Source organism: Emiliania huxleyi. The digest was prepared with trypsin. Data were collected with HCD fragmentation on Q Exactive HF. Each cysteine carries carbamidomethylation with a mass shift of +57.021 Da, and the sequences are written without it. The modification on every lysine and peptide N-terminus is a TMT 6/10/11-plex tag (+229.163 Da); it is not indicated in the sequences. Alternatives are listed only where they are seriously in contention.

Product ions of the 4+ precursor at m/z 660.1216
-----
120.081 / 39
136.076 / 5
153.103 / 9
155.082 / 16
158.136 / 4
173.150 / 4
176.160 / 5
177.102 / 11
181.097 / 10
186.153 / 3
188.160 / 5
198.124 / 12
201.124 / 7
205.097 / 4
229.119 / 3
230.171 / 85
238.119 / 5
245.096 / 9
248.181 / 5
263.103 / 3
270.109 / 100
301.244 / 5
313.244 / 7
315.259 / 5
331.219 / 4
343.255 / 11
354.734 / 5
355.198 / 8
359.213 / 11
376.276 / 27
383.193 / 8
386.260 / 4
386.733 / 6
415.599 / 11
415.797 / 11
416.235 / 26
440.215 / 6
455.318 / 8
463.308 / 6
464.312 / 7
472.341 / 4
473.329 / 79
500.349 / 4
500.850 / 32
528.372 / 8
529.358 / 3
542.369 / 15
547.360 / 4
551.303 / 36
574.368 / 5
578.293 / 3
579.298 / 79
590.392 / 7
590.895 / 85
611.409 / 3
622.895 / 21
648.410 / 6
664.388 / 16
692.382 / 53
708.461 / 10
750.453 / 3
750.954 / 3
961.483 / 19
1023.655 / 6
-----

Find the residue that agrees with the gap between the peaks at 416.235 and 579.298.
The separation is 163.063, consistent with tyrosine (Y) at residue mass 163.063.

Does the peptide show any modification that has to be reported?
Yes, the peptide carries oxidation on M13.

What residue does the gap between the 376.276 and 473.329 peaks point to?
The distance between the peaks is 97.053, which fits the residue mass of proline (P), 97.053.

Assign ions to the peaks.
120.081 [Imm-F] | 136.076 [Imm-Y] | 155.082 [int PG] | 177.102 [int GF-CO] | 201.124 [int DL-CO] | 205.097 [int GF] | 229.119 [int DL] | 230.171 [cleaved tag] | 245.096 [int PM(ox)] | 263.103 [int FD] | 270.109 [int PGD] | 331.219 [a(1)] | 359.213 [b(1)] | 376.276 [y(1)] | 383.193 [int LPGD] | 415.599 [y(7)+++] | 415.797 [y(3)++] | 416.235 [b(2)] | 440.215 [int PGDLG] | 455.318 [y(2)-H2O] | 472.341 [y(4)++] | 473.329 [y(2)] | 500.850 [y(5)++] | 528.372 [int GLK] | 542.369 [y(6)-CH4SO++] | 551.303 [a(3)] | 574.368 [y(6)++] | 579.298 [b(3)] | 590.895 [y(7)-CH4SO++] | 622.895 [y(7)++] | 664.388 [a(4)] | 692.382 [b(4)] | 961.483 [b(7)]

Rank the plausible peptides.
EGYLPGDLGFDPM(ox)GLKPK, probability 99%

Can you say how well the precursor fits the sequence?
m/z calculated: 660.1196. Resulting error: +3.0 ppm.

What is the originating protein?
Light harvesting protein (Lhcf37, R1BGZ8), residues 136 to 153 (not unique: other genes encoding it, 1).